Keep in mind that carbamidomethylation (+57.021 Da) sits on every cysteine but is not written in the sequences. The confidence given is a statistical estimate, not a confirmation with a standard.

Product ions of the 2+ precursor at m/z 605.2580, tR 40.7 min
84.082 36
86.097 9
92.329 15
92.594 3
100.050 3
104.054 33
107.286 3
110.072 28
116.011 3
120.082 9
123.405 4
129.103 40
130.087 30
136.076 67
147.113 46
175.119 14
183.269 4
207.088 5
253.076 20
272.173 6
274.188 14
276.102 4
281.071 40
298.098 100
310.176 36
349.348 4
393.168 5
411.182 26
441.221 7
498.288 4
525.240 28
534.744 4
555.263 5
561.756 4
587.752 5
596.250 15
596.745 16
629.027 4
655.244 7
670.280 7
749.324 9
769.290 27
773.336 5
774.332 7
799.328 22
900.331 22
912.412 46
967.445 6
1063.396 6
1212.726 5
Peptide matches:
1. CHLEDNMYK	0.99
Formula: C50H76N14O17S2
Monoisotopic mass: 1208.4954 Da
Error: +5.0 ppm
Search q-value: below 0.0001
Species: Mus musculus
Measured neutral mass: 1208.501 Da
Residues the ladder does not order: none
Assignments: 147.113 -> y1 | 310.176 -> y2 | 441.221 -> y3 | 555.263 -> y4 | 670.280 -> y5 | 799.328 -> y6 | 912.412 -> y7 | 525.240 -> y8^2 | 298.098 -> b2 | 411.182 -> b3 | 655.244 -> b5 | 769.290 -> b6 | 900.331 -> b7 | 1063.396 -> b8 | 129.103 -> y1-H2O | 130.087 -> y1-NH3 | 393.168 -> b3-H2O | 596.250 -> p-H2O^2 | 596.745 -> p-NH3^2 | 84.082 -> immonium K-NH3 | 86.097 -> immonium L/I | 104.054 -> immonium M | 110.072 -> immonium H | 136.076 -> immonium Y

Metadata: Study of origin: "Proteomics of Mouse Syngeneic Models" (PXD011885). Sample organism: Mus musculus. Ten commonly used mouse syngeneic tumor models were characterised by proteomics, alongside genomics and transcriptomics, to compare them with human tumors for immuno-oncology model selection. Cells grown in vitro and tumors grown in immunocompetent strain-matched mice were split into membrane-enriched and soluble fractions. These runs are membrane fractions, one per model. Conditions of this sample: strain: EL4; tumor type: T cell lymphoma; extract: membrane-enriched fraction. Enzyme: trypsin. Setup: Q Exactive, HCD.